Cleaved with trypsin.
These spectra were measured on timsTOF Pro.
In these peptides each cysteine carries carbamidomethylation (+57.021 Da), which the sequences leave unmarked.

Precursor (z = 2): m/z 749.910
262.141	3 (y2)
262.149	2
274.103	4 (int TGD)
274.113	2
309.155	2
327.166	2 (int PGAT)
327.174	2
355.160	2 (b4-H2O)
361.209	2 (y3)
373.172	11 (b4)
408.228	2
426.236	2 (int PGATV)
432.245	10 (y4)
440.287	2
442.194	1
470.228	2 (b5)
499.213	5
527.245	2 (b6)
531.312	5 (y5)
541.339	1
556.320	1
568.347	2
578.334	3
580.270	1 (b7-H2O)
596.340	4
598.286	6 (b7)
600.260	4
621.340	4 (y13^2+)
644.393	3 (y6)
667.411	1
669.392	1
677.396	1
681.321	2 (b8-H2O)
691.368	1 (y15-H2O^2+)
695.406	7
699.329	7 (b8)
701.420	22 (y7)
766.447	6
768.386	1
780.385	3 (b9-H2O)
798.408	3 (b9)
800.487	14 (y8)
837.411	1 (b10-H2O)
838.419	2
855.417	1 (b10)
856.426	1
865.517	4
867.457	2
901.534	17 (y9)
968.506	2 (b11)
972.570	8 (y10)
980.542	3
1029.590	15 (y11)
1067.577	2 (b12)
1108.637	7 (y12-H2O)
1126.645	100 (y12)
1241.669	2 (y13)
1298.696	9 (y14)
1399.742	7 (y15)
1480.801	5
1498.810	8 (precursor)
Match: VTGDPGATVGLVAVDK - 99%
Formula: C65H111N17O23
Calculated monoisotopic mass: 1497.8039 Da
Precursor neutral mass: 1497.805 Da
Residues the ladder does not order: D15-K16